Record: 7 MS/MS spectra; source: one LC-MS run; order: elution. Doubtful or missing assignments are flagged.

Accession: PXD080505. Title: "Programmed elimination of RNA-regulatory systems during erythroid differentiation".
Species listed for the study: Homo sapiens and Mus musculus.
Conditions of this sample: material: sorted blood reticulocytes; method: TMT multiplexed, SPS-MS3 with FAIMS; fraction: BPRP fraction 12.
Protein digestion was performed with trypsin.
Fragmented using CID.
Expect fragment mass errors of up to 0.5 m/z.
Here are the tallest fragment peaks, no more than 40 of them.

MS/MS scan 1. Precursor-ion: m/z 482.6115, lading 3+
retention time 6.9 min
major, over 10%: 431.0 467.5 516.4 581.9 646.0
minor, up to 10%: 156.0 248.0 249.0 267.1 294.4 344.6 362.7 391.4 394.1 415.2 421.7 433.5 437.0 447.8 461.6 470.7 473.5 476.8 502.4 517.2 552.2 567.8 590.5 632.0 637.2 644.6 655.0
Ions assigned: y1 at 156.0, y3 at 415.2, y4 at 552.2, b3^2 at 391.4, b4^2 at 447.8, b5^2 at 516.4, b6^2 at 581.9, b7^2 at 646.0, b7^3 at 431.0, y2-17 at 267.1, prec-18^3 at 476.8
First choice: [TMT6plex]-K[TMT6plex]HGIHMQH
Certainty: 99%

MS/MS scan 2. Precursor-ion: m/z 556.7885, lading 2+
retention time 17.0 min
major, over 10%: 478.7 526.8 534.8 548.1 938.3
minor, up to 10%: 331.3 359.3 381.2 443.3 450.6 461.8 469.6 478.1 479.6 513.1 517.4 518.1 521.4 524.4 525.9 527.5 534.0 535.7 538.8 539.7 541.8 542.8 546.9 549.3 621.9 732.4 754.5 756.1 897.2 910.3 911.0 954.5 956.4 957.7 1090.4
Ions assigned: nothing assigned
First choice: unidentified

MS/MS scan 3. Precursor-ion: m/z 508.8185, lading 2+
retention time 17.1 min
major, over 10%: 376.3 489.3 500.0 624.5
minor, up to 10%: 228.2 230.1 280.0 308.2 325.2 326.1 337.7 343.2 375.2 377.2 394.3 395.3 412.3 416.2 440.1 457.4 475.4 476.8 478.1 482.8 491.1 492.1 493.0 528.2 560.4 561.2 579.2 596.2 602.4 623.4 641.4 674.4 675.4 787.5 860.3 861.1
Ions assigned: y1 at 376.3, y2 at 489.3, y3 at 560.4, y4 at 674.4, y5 at 787.5, y5^2 at 394.3, b2 at 230.1, b3 at 343.2, b4 at 457.4, b5 at 528.2, b6 at 641.4, b4-17 at 440.1, b6-17 at 624.5, prec-18^2 at 500.0, y1 M+1 at 377.2, y4 M+1 at 675.4
First choice: QTLNAIK[TMT6plex]
Certainty: 98%

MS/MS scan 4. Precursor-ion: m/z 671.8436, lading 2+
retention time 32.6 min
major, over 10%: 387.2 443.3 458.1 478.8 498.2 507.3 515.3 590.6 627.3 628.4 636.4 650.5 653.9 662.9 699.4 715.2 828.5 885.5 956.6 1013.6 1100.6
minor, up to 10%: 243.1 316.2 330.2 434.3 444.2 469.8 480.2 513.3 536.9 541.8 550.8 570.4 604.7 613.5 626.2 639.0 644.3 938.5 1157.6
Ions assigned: y2 at 243.1, y4 at 387.2, y5 at 458.1, y7 at 628.4, b5 at 715.2, b7 at 885.5, b8 at 956.6, b10 at 1100.6, b8-18 at 938.5, a2 at 330.2, prec-18^2 at 662.9
First choice: [TMT6plex]-AGVEEVAASGSH
Certainty: 35%
Runners-up: other, 65%

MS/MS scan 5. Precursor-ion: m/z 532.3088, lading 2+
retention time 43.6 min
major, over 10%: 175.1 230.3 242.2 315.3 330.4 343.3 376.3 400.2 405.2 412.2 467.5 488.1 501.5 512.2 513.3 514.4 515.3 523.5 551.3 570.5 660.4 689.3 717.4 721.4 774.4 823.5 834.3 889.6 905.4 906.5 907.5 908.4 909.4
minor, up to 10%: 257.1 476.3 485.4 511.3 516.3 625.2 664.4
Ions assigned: y1 at 175.1, y5 at 551.3, y6 at 664.4, y7 at 721.4, b1 at 343.3, b2 at 400.2, b3 at 513.3, b4 at 570.5, b5 at 717.4, b6 at 774.4, b7 at 889.6, y4-18 at 476.3, a1 at 315.3, a3 at 485.4, prec-18^2 at 523.5, b3 M+1 at 514.4
First choice: [TMT6plex]-IGLGFGDR
Certainty: 50%
Runners-up: [TMT6plex]-IGIGFGDR, 50%
Mass alone cannot separate the I and L versions.

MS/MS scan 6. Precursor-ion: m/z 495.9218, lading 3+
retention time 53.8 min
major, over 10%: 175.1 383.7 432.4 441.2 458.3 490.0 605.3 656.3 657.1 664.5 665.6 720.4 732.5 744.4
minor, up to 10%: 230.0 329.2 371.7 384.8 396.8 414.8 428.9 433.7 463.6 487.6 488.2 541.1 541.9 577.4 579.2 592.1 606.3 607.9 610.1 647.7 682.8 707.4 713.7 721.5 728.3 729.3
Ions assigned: nothing assigned
First choice: unidentified

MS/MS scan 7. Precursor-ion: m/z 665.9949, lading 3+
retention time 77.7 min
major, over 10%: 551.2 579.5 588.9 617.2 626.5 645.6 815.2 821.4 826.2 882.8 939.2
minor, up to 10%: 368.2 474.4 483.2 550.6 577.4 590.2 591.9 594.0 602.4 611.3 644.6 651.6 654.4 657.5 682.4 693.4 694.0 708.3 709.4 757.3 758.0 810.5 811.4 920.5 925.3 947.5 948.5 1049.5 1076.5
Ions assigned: y4 at 483.2, y5 at 611.3, y6 at 682.4, y7 at 810.5, y8 at 947.5, y8^2 at 474.4, y9 at 1076.5, b3 at 577.4, b4 at 708.3, b5 at 821.4, b6 at 920.5, b7 at 1049.5, b8^2 at 594.0, b10^2 at 693.4, b11^2 at 757.3, b12^2 at 826.2, b13^2 at 882.8, b14^2 at 939.2, y10-18^2 at 579.5, b4 M+1 at 709.4, y7 M+1 at 811.4
First choice: [TMT6plex]-SMEMLVEHQAQDILT with a sodium ion in place of a proton (+21.982 Da) (unlocalised)
Certainty: 90%